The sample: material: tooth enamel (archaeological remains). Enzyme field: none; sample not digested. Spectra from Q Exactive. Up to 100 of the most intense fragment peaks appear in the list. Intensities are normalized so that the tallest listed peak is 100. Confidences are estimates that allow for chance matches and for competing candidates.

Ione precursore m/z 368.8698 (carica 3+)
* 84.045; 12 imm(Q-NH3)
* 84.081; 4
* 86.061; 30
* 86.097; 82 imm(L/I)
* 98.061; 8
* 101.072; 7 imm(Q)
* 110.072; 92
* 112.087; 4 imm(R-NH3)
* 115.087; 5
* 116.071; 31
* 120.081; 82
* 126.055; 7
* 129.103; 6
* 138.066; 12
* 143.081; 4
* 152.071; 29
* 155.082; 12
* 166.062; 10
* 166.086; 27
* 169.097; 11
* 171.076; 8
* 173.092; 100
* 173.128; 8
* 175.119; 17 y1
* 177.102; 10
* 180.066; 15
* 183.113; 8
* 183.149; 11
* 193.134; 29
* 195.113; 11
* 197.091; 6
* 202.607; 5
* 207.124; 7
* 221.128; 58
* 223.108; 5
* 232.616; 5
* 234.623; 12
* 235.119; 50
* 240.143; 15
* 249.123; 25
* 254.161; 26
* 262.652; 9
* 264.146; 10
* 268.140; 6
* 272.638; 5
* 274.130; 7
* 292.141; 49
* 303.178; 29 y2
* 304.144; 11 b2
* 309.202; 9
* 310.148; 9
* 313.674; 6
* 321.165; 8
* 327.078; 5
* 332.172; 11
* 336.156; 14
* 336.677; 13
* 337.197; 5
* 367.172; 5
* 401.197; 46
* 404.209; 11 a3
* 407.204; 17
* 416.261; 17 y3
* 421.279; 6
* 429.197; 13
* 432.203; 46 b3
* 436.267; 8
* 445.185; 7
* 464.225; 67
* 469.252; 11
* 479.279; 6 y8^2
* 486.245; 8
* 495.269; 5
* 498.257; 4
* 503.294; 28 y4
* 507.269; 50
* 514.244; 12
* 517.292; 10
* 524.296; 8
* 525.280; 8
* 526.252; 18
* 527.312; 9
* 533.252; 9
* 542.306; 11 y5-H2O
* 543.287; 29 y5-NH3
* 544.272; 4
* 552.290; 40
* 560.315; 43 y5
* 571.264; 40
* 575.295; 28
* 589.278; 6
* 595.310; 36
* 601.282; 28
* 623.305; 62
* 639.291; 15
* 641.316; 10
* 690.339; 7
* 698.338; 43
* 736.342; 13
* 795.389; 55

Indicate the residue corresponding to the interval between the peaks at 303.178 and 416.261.
The gap is 113.083, which matches leucine or isoleucine (L/I), residue mass 113.084.

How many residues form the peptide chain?
It has 9 residues.

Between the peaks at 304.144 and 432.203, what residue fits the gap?
The spacing comes out at 128.059. That corresponds to glutamine (Q), residue mass 128.059.

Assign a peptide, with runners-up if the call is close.
  M[+15.9949]RQLGSLQR [0.99]

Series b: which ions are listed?
b2 and b3.

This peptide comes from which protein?
Ameloblastin (AMBN, Q9NP70), residues 47 to 55.